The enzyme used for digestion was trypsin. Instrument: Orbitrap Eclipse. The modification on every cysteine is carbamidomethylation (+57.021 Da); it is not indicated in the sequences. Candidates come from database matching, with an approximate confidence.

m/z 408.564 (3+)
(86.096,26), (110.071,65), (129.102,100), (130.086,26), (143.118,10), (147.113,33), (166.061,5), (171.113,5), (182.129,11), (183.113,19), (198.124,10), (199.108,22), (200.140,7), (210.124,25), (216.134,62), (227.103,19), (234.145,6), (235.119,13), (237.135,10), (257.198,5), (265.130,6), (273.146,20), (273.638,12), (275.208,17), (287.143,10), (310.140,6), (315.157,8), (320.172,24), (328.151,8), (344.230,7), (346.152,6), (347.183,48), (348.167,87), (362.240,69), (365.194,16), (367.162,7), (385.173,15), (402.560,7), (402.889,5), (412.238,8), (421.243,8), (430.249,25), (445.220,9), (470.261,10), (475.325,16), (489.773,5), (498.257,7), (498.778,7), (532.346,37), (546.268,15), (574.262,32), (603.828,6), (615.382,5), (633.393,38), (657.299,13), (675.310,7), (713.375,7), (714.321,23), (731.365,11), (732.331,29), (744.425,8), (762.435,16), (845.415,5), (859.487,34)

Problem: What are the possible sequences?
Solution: QVHPETGISKK
Estimated probability: 99%
Also possible: n/a

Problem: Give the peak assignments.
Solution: 86.096: immonium L/I, 110.071: immonium H, 129.102: y(1)-H2O, 130.086: y(1)-NH3, 143.118: internal-GI-CO, 147.113: y(1), 171.113: internal-GI, 198.124: internal-SK-H2O, 199.108: internal-PE-CO, 200.140: a(2), 210.124: b(2)-H2O, 216.134: internal-SK, 227.103: internal-PE, 235.119: internal-HP, 237.135: internal-VH, 257.198: y(2)-H2O, 275.208: y(2), 287.143: b(5)-H2O++, 310.140: internal-PET-H2O, 328.151: internal-PET, 344.230: y(3)-H2O, 347.183: b(3)-H2O, 348.167: b(3)-NH3, 362.240: y(3), 365.194: b(3), 385.173: internal-PETG, 402.560: precursor-H2O+++, 402.889: precursor-NH3+++, 421.243: y(8)-H2O++, 430.249: y(8)++, 445.220: b(4)-NH3, 475.325: y(4), 489.773: y(9)-H2O++, 498.257: internal-PETGI, 498.778: y(9)++, 532.346: y(5), 574.262: b(5)-NH3, 615.382: y(6)-H2O, 633.393: y(6), 675.310: b(6)-NH3, 732.331: b(7)-NH3, 744.425: y(7)-H2O, 762.435: y(7), 845.415: b(8)-NH3, 859.487: y(8)

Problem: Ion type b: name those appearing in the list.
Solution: b3.